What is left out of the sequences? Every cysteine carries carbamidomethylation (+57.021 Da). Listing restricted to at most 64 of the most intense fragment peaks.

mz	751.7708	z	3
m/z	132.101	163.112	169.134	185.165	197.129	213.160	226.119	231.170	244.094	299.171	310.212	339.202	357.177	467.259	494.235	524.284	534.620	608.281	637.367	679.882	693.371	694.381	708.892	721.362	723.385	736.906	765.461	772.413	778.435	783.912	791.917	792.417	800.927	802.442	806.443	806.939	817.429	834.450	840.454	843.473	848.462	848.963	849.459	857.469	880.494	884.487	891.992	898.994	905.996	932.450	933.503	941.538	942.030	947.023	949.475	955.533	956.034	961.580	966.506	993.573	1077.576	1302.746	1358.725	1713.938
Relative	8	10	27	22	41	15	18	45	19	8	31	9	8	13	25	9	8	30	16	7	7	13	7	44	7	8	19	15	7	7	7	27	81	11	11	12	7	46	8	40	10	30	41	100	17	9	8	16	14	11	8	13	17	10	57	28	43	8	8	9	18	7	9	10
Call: NELHNLLDKPQLQGIPVLVL, probability 99%
Theoretical neutral mass: 2252.2893 Da; Precursor error: +0.6 ppm; Bonds covered: 15 of 19; Observed mass: 2252.291 Da; Order not fixed by the main ion series: N1-E2, P10-Q13
Ion assignments: [(132.101, "y1"), (231.170, "y2"), (244.094, "b2"), (357.177, "b3"), (494.235, "b4"), (608.281, "b5"), (721.362, "b6"), (834.450, "b7"), (949.475, "b8"), (1077.576, "b9"), (772.413, "b13^2"), (800.927, "b14^2"), (1713.938, "b15"), (857.469, "b15^2"), (905.996, "b16^2"), (955.533, "b17^2"), (213.160, "y2-H2O"), (817.429, "b7-NH3"), (932.450, "b8-NH3"), (791.917, "b14-H2O^2"), (792.417, "b14-NH3^2"), (848.462, "b15-H2O^2"), (848.963, "b15-NH3^2"), (947.023, "b17-NH3^2"), (693.371, "a6"), (169.134, "int(PV-CO)"), (197.129, "int(PV)"), (226.119, "int(PQ)"), (299.171, "int(LQG)"), (310.212, "int(IPV)"), (339.202, "int(PQL)"), (467.259, "int(PQLQ)"), (524.284, "int(PQLQG)"), (637.367, "int(PQLQGI)"), (849.459, "b15-NH3^2+i"), (956.034, "b17^2+i")]

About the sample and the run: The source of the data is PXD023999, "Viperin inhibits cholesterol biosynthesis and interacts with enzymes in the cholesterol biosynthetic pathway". The specimen is from Homo sapiens. Experimental condition: strain: HEK293T; material: cells; genotype: 3x-FLAG-viperin overexpression; treatment: anti-FLAG pull-down; extract: anti-FLAG immunoprecipitation. Peptides were produced with trypsin as the protease. Mass spectrometer: Orbitrap Fusion. Fragmentation method: HCD.